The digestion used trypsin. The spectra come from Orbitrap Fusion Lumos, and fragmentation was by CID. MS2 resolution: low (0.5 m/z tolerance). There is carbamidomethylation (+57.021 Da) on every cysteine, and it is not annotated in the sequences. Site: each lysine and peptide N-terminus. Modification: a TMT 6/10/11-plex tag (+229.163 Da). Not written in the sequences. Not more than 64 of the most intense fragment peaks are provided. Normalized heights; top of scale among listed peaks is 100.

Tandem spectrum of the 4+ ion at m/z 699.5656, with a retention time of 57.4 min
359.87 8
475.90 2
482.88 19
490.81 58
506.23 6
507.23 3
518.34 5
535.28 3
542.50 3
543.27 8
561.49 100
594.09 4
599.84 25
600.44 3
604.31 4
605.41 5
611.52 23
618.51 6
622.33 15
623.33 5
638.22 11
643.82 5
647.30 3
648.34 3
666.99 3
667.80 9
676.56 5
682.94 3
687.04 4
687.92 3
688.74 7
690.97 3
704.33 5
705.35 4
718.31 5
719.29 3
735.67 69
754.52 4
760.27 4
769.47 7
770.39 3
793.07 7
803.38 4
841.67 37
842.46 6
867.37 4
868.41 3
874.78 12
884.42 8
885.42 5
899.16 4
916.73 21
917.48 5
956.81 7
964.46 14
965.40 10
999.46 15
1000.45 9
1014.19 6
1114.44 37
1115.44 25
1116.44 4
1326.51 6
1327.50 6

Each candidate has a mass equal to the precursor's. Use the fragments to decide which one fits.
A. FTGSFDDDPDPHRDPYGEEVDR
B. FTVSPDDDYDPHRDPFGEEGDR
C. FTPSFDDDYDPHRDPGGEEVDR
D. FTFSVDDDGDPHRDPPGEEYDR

Choice A (FTGSFDDDPDPHRDPYGEEVDR).

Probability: 0.99
Ion assignments:
y(8)++: 482.88
y(12)+++: 490.81
y(4): 518.34
b(3): 535.28
y(14)+++: 561.49
y(15)+++: 599.84
b(4)-H2O: 604.31
b(14)+++: 611.52
b(4): 622.33
b(4) iso1: 623.33
y(5): 647.30
y(11)++: 687.04
y(6): 704.33
y(12)++: 735.67
b(5): 769.47
b(5) iso1: 770.39
y(13)++: 793.07
y(14)++: 841.67
y(7): 867.37
y(7) iso1: 868.41
b(21)+++: 874.78
b(6): 884.42
b(6) iso1: 885.42
b(14)++: 916.73
y(8): 964.46
y(8) iso1: 965.40
b(7): 999.46
b(7) iso1: 1000.45
b(8): 1114.44
b(8) iso1: 1115.44
b(10): 1326.51
b(10) iso1: 1327.50